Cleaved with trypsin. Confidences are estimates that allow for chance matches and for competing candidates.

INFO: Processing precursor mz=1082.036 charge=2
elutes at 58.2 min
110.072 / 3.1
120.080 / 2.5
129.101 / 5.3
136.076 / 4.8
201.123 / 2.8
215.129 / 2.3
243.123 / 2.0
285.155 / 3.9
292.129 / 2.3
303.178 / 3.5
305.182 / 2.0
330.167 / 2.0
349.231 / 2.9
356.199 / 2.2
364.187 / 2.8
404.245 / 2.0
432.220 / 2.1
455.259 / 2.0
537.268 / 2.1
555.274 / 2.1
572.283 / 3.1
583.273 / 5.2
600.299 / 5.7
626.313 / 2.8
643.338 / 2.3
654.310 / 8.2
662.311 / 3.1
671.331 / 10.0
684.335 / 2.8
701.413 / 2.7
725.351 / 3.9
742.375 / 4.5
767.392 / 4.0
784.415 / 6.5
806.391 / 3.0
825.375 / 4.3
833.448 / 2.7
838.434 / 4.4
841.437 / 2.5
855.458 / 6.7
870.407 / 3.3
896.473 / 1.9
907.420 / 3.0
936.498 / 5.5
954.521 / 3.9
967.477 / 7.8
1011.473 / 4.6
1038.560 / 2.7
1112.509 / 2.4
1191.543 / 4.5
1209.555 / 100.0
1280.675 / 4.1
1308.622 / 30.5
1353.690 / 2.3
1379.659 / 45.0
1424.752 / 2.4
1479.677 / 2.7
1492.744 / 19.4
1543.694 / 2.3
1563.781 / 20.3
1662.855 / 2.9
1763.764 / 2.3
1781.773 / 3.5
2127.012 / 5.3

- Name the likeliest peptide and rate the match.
  GNITDVAIAVPTWYTEEQR [high, 99%]

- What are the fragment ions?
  {"y(2)": 303.178, "y(3)": 432.220, "y(5)": 662.311, "y(6)": 825.375, "y(8)": 1112.509, "y(9)": 1209.555, "y(10)": 1308.622, "y(11)": 1379.659, "y(12)": 1492.744, "y(13)": 1563.781, "y(14)": 1662.855, "b(3)": 285.155, "b(6)": 600.299, "b(7)": 671.331, "b(8)": 784.415, "b(9)": 855.458, "b(10)": 954.521, "y(9)-H2O": 1191.543, "b(6)-NH3": 583.273, "b(7)-NH3": 654.310, "b(8)-NH3": 767.392, "b(9)-NH3": 838.434, "a(7)": 643.338, "int(ITD)": 330.167, "Imm-Y": 136.076}

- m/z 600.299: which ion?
  It is b(6) at m/z 600.299: the first 6 residues (GNITDV), charge 1+.

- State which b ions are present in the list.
  b3, b6, b7, b8, b9 and b10.